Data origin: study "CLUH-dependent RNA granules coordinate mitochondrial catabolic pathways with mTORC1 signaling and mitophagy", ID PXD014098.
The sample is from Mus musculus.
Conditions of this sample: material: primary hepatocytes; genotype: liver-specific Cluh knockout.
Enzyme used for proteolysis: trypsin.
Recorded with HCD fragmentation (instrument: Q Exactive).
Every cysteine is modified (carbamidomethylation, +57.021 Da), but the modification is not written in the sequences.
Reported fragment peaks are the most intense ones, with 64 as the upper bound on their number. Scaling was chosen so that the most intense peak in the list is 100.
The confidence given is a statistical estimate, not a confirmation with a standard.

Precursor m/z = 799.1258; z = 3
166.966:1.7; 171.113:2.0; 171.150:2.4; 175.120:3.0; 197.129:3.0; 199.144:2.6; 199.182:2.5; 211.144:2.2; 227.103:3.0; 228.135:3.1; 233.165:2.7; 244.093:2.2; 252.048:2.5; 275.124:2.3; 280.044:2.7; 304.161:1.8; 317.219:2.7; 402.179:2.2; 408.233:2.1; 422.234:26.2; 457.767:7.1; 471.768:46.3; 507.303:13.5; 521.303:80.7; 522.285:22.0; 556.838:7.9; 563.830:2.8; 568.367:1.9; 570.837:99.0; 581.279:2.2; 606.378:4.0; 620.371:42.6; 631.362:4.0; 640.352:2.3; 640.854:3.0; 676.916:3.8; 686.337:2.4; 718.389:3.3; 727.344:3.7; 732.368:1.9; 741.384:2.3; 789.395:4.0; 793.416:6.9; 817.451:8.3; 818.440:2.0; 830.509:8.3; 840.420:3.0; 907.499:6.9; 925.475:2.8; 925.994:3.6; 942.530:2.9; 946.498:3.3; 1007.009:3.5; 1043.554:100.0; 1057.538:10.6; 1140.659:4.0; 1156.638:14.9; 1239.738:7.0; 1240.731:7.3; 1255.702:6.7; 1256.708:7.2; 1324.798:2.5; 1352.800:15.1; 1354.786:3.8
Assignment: LIHRGHEVVVVIPEVSWQLGK
Match confidence: 99%
Mods: none | Calculated monoisotopic mass: 2394.3536 Da | Intensity explained: 78% | Cleavages seen: 11 of 20 | Protein match: UDP-glucuronosyltransferase 1A9 (Ugt1a9, Q62452) | Protein positions: 46-66 | Organism: Mus musculus | Measured neutral mass: 2394.356 Da | Stretches of unproven order: L1-E7, W17-Q18, L19-K21
Assigned peaks: y9 1043.55 | b10++ 570.84 | b9++ 521.30 | b8++ 471.77 | b11++ 620.37 | b7++ 422.23 | y9++ 522.29 | y10 1156.64 | y7 817.45 | b11 isotope 1240.73 | y11 isotope 1256.71 | b11 1239.74 | y11 1255.70 | b10 1140.66 | y5 631.36 | b12++ 676.92 | y12 1354.79 | PEVSWQ internal 727.34 | y8 946.50 | y6 718.39 | PE internal 227.10 | b8 942.53 | y3 317.22 | VV internal 199.14 | a2 199.18 | VV-CO internal 171.15 | SWQ internal 402.18 | IP internal 211.14 | LG internal 171.11